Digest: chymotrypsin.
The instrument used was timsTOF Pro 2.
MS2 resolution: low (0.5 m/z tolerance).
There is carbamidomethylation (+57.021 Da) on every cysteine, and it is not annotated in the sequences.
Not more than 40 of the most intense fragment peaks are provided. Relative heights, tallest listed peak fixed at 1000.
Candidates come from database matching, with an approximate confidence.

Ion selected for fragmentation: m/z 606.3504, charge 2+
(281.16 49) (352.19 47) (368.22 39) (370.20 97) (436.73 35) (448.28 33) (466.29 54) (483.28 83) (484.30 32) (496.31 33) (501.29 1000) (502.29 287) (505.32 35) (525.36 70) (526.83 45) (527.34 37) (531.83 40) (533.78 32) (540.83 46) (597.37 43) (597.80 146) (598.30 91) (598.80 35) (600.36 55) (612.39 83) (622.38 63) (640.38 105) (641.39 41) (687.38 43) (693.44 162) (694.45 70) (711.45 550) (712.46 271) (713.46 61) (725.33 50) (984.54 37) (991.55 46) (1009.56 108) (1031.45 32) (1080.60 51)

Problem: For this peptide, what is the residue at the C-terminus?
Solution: Leucine or isoleucine, L/I.

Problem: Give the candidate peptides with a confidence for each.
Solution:
1) VKSPISVPGGSAL	0.99

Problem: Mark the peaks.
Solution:
- y6-H2O, 483.28
- y6-H2O+i, 484.30
- y6, 501.29
- y6+i, 502.29
- b5, 525.36
- prec-H2O(2+), 597.37
- prec-NH3(2+), 598.30
- y7, 600.36
- b6, 612.39
- y8, 687.38
- b7-H2O, 693.44
- b7, 711.45
- b7+i, 712.46
- y11, 984.54
- b11-H2O, 991.55
- b11, 1009.56
- b12, 1080.60

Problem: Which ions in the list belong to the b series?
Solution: b5, b6, b7, b11 and b12.